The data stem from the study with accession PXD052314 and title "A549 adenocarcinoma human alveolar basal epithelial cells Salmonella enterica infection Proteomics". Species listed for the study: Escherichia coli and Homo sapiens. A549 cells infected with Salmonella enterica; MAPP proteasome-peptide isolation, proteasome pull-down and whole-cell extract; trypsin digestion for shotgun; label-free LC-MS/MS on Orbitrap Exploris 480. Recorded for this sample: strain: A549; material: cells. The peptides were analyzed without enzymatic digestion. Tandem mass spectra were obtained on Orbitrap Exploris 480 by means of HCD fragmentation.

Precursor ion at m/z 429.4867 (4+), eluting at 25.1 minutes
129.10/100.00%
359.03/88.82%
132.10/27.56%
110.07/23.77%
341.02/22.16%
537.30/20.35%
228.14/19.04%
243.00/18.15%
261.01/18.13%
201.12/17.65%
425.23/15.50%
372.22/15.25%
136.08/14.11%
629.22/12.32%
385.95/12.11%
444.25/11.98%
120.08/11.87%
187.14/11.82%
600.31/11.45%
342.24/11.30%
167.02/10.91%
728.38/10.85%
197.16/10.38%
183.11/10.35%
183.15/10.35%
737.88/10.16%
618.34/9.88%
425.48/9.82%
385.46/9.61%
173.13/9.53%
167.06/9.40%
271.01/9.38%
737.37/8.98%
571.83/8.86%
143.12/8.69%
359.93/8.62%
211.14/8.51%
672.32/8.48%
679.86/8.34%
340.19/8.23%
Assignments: 132.10 y1, 340.19 b3-NH3, 342.24 y3, 425.23 p-NH3^4, 425.48 p-NH3^4 isotope, 444.25 b4, 571.83 y10^2, 679.86 y12^2, 728.38 y13-H2O^2, 737.37 y13^2, 737.88 y13^2 isotope
Candidate sequences:
1. KLDSEDKDKEGKPLL	90%
PTMs: none | Elemental formula: C74H127N19O27 | Explained intensity: 20% | Cleavages seen: 6 of 14 | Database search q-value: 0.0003 | Source protein: Elongation factor 2 (EEF2, P13639) | Residues: 322-336